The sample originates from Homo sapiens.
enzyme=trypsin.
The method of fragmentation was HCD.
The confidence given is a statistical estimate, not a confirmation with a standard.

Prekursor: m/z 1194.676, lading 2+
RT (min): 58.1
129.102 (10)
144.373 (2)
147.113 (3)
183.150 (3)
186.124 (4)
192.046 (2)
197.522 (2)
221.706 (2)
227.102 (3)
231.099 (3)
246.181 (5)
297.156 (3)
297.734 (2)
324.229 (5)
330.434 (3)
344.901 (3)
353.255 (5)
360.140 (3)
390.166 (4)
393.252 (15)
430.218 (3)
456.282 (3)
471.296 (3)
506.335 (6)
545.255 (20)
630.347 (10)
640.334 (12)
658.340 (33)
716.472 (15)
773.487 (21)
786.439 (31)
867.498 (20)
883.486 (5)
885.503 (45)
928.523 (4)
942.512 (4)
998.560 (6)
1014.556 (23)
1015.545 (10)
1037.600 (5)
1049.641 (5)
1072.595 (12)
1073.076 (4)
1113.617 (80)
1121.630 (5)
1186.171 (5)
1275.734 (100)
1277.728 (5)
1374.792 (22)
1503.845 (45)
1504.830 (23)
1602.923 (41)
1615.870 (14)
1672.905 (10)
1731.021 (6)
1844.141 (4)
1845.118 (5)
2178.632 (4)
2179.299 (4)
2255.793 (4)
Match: GKETELKVEVPEYLGPLLFVK 99%
Modifications: none
Calculated monoisotopic mass: 2387.3352 Da
Intensity explained: 85%
Labelled peaks: y1-H2O at 129.102, y1 at 147.113, b2 at 186.124, internal PE at 227.102, internal ET at 231.099, y2 at 246.181, b3-H2O at 297.156, internal PLL at 324.229, internal ETE at 360.140, internal PEY at 390.166, y3 at 393.252, internal KVEV at 456.282, internal PLLF at 471.296, y4 at 506.335, b5 at 545.255, a6 at 630.347, b6-H2O at 640.334, b6 at 658.340, y6 at 716.472, y7 at 773.487, b7 at 786.439, b8-H2O at 867.498, b8 at 885.503, b18++ at 998.560, b9 at 1014.556, y18++ at 1037.600, y9 at 1049.641, b10 at 1113.617, b20++ at 1121.630, precursor-NH3++ at 1186.171, y11 at 1275.734, y12 at 1374.792, y13 at 1503.845, y14 at 1602.923, b14 at 1615.870, b15 at 1672.905, y15 at 1731.021